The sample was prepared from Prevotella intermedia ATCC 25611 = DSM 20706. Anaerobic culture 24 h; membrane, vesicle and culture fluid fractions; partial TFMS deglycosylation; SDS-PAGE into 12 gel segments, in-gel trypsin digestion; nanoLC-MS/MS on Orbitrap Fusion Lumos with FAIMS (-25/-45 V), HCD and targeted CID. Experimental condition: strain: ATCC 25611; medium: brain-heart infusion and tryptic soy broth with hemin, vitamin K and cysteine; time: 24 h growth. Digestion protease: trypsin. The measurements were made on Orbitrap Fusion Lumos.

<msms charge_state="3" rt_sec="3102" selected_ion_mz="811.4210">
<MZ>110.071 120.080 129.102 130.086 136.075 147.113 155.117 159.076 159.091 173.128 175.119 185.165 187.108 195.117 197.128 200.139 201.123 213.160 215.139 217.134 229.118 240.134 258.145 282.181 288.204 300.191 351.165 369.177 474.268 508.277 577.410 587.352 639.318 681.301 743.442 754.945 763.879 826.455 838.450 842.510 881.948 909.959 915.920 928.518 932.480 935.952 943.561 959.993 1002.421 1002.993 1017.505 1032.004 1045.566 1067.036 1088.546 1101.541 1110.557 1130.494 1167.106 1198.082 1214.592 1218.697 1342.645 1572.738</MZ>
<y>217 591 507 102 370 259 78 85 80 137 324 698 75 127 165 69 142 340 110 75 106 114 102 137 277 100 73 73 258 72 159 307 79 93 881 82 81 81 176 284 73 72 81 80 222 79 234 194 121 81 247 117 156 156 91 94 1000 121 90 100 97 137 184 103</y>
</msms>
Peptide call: VISVDQDRWDAGFTVGVLGELR - high
Modified residues: none | Elemental formula: C108H170N30O34 | Error: -3.5 ppm | Intensity explained: 63% | Cleavages seen: 15 of 21 | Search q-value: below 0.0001 | Measured neutral mass: 2431.241 Da | Stretches of unproven order: Q6-D7, R8-D10, A11-G12, G16-V17, G19-E20
Assignments:
mz,ion
120.080,imm. F
159.091,imm. W
173.128,int. IS-CO
175.119,y1+
185.165,a2+
187.108,int. SV
201.123,int. IS
213.160,b2+
240.134,int. TVG-H2O
258.145,int. TVG
282.181,b3-H2O+
288.204,y2+
300.191,b3+
474.268,y4+
587.352,y5+
743.442,y7+
838.450,y15++
842.510,y8+
943.561,y9+
959.993,y17++
1017.505,y18++
1067.036,y19++
1101.541,y20-H2O++
1110.557,y20++
1167.106,y21++
1214.592,b10+
1218.697,y12+
1342.645,b12+
1572.738,b14-H2O+